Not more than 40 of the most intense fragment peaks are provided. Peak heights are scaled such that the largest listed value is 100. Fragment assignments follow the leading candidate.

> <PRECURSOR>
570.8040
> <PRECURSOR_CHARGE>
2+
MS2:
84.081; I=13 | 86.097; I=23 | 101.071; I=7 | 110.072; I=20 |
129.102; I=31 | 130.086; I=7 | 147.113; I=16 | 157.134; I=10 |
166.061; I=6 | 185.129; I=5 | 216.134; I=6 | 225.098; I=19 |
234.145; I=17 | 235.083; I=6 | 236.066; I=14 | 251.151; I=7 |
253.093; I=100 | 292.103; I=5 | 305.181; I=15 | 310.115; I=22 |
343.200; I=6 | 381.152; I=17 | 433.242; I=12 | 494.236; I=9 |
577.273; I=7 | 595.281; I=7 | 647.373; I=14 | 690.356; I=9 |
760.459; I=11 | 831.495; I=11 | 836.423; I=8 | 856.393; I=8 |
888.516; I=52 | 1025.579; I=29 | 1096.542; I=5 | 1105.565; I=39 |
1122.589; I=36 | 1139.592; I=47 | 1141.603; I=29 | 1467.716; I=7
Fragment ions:
mz,ion
147.113,y1 +K
234.145,y2 +S
305.181,y3 +A
433.242,y4 +Q
647.373,y6 +TI
760.459,y7 +I
831.495,y8 +A
888.516,y9 +G
1025.579,y10 +H
253.093,b2 +DH
310.115,b3 +G
381.152,b4 +A
494.236,b5 +I
595.281,b6 +T
836.423,b8 +IQ
129.102,y1-H2O
130.086,y1-NH3
216.134,y2-H2O
235.083,b2-H2O
292.103,b3-H2O
577.273,b6-H2O
690.356,b7-H2O
225.098,a2
157.134,int(AI-CO)
185.129,int(AI)
343.200,int(TIQ)
84.081,immonium K-NH3
86.097,immonium L/I
101.071,immonium Q
110.072,immonium H
Shortlist:
- DHGAITIQASK | near certain, 99%
Modified residues: none | Chemical formula: C48H81N15O17 | Calculated mass: 1139.5935 Da | Share of listed intensity explained: 72% | Bond coverage: 10 of 10 | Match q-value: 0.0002 | Protein match: Profilin (NEMVEDRAFT_v1g246711, A7SQ65) | Residues: 97-107 | Neutral mass: 1139.593 Da

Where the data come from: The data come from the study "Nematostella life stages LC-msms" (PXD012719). Taxonomy: Nematostella vectensis. Digestion of the proteins employed trypsin. The mass spectrometer was Q Exactive. Peaks come from MaxQuant's processed lists, in which most multiply charged fragments are given as 1+.